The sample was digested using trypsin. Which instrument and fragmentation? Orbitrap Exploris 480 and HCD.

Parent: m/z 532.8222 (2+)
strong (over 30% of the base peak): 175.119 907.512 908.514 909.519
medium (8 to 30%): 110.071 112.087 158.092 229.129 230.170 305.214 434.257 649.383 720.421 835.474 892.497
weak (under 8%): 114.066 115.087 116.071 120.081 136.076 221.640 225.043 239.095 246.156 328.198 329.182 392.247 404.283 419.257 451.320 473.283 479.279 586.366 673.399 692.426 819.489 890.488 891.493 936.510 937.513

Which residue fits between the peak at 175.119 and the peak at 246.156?
Gap of 71.037 observed, consistent with residue mass 71.037 for alanine (A).

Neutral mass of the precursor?
Multiplying (m/z − 1.00728) by 2 gives a neutral mass of 1063.630 Da.

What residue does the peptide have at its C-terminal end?
Arginine, symbol R.

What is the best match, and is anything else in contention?
[TMTpro]-SSLGAVAR (99%)

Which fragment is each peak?
112.087: R-17 immonium, 158.092: y1-17, 175.119: y1, 229.129: y2-17, 246.156: y2, 305.214: whole tag, 328.198: y3-17, 329.182: internal-SLGA, 392.247: b1, 473.283: y5, 479.279: b2, 586.366: y6, 649.383: b4, 673.399: y7, 692.426: a5, 720.421: b5, 819.489: b6

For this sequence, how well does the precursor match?
Referenced to the computed m/z of 532.8228, the error is -1.1 ppm.

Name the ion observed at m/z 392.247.
m/z 392.247 is identified as b1, representing the first residue (S), charge 1+.